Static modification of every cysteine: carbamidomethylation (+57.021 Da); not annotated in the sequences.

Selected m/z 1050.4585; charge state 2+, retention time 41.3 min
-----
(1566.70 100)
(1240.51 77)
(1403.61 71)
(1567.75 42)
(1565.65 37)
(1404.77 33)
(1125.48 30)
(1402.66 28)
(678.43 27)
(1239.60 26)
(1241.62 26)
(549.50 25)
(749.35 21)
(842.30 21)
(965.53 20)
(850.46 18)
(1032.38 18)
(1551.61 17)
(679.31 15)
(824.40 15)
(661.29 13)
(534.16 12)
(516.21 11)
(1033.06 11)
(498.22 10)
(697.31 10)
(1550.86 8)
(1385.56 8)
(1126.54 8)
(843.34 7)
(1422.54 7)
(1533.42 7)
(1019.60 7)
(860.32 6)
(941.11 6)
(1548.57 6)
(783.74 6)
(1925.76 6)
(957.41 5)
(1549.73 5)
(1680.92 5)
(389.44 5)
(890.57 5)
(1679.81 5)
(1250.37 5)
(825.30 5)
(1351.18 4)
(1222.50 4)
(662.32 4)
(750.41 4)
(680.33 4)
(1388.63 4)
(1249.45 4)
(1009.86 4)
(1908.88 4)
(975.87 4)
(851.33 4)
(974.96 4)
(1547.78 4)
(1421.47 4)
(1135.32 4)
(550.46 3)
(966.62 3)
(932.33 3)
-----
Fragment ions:
mz,ion
389.44,y3
549.50,y4
678.43,y5
749.35,y6
850.46,y7
965.53,y8
1125.48,y9
1240.51,y10
1403.61,y11
1566.70,y12
1679.81,y13
534.16,b5
697.31,b6
860.32,b7
1422.54,b12
1551.61,b13
1925.76,b16
661.29,y5-NH3
1222.50,y10-H2O
1385.56,y11-H2O
1548.57,y12-H2O
516.21,b5-H2O
957.41,b8-H2O
1908.88,b16-NH3
550.46,y4 iso1
662.32,y5-NH3 iso1
750.41,y6 iso1
851.33,y7 iso1
966.62,y8 iso1
1126.54,y9 iso1
1241.62,y10 iso1
1404.77,y11 iso1
1567.75,y12 iso1
1680.92,y13 iso1
What it could be:
  FATTIYYN[Deamidated]CDTAECTLR: high
PTMs: deamidation on N8
Elemental formula: C90H134N22O32S2
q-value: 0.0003
Precursor neutral mass: 2098.902 Da
Residues whose order the peaks leave open: F1-T4, T15-L16

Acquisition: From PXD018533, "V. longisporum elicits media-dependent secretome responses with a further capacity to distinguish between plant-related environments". Sample organism: Verticillium longisporum. The study compares the secreted proteins (exoproteome) of the vascular plant pathogen Verticillium longisporum grown in different media, including non-plant media, pectin-rich simulated xylem medium and xylem sap extracted from Brassica napus. Pre-grown mycelium was shifted into each medium for four days, and supernatant proteins were analysed by gel-based label-free LC-MS/MS. Conditions of this sample: strain: Vl43; material: culture supernatant (exoproteome); medium: simulated xylem medium; time: 4 days in test medium after 4 days pre-culture. Enzyme used for proteolysis: trypsin. The peptide ions were fragmented by CID; the mass spectrometer was LTQ Orbitrap Velos. Fragments were measured at unit resolution, so match them within 0.5 m/z.